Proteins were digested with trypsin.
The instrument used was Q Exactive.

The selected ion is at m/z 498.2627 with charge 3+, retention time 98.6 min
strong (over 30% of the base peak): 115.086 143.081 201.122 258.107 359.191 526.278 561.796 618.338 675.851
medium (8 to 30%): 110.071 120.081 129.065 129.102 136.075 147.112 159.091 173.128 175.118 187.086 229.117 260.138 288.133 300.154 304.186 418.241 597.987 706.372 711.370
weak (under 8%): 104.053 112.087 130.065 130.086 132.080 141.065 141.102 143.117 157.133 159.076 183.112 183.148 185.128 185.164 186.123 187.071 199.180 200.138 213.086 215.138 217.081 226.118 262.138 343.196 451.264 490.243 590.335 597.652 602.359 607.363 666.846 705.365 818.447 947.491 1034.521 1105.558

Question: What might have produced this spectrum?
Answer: AADLASELDRIYR (99%)

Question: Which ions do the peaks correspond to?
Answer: 112.087 imm(R-NH3); 115.086 a2; 136.075 imm(Y); 141.065 internal AS-H2O; 143.081 b2; 157.133 internal LA-CO; 159.076 internal AS; 175.118 y1; 185.128 internal LA; 187.071 internal AD; 201.122 internal DL-CO; 217.081 internal SE; 229.117 internal DL; 258.107 b3; 300.154 internal ADL; 304.186 y4++; 418.241 y6++; 451.264 y3; 526.278 y8++; 561.796 y9++; 590.335 y4-NH3; 607.363 y4; 618.338 y10++; 666.846 y11-H2O++; 675.851 y11++; 705.365 y5-NH3; 711.370 y12++; 818.447 y6-NH3; 947.491 y7-NH3; 1034.521 y8-NH3; 1105.558 y9-NH3

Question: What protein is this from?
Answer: Envoplakin-like (LOC115575925, A0A671U1W8), residues 198 to 210.

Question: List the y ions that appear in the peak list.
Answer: y1, y3, y4, y6, y8, y9, y10, y11 and y12.

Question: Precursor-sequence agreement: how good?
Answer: Compared with the calculated m/z (498.2633), the error amounts to -1.3 ppm.